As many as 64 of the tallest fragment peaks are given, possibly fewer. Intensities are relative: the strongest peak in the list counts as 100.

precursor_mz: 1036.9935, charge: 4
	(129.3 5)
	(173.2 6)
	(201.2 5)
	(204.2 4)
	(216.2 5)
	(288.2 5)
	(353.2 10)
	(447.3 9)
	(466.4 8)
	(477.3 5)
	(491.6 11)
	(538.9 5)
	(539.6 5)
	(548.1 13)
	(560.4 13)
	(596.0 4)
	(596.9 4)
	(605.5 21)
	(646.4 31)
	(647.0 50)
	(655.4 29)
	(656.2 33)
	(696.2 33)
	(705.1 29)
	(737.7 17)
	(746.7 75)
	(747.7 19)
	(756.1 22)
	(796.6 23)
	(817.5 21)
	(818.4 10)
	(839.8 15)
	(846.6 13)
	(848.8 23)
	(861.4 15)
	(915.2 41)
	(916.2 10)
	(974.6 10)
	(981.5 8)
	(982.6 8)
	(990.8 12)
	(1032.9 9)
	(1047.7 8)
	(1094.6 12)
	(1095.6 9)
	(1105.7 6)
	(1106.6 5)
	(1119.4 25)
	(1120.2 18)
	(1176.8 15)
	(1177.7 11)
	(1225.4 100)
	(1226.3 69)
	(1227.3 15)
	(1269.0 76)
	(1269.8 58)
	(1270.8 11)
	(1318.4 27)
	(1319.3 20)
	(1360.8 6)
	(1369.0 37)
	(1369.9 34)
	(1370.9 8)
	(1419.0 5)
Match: TNHIGHTGYLNTVTVSPDGSLCASGGKDGQAMLWDLNEGK at M+1
Estimated probability: 55%
Close rivals: TNHIGHTGYLNTVTVSPDGSLCASGGKDGQ[+0.9840]AMLWDLNEGK [20%]; other [25%]
Measured neutral mass: 4143.945 Da (M+1 peak)
Peak labels for the leading candidate:
ion	m/z
y1-H2O+	129.3
y2+	204.2
b2+	216.2
b3+	353.2
y4+	447.3
b4+	466.4
b9++	491.6
b10++	548.1
y5+	560.4
b12++	655.4
b13++	705.1
y22+++	746.7
y24+++	817.5
b16++	848.8
y7+	861.4
y8+	974.6
b9+	981.5
b10+	1094.6
b10+ isotope	1095.6
y9+	1105.7
y9+ isotope	1106.6
y22++	1119.4
y23++ or y10+	1176.8
y24++	1225.4
y25++	1269.0
y26++	1318.4
y27++	1369.0

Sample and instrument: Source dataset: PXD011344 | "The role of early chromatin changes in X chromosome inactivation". Biological source: Mus musculus. Recorded for this sample: strain: TX1072 female embryonic stem cell line or derived clone; material: embryonic stem cell nuclear extract; extract: anti-FLAG immunoprecipitation, on-bead digest. The protein sample was treated with trypsin for digestion. The instrument in this experiment was Orbitrap Fusion; ions were fragmented by HCD. Low-resolution MS/MS; allow 0.5 m/z on fragment masses.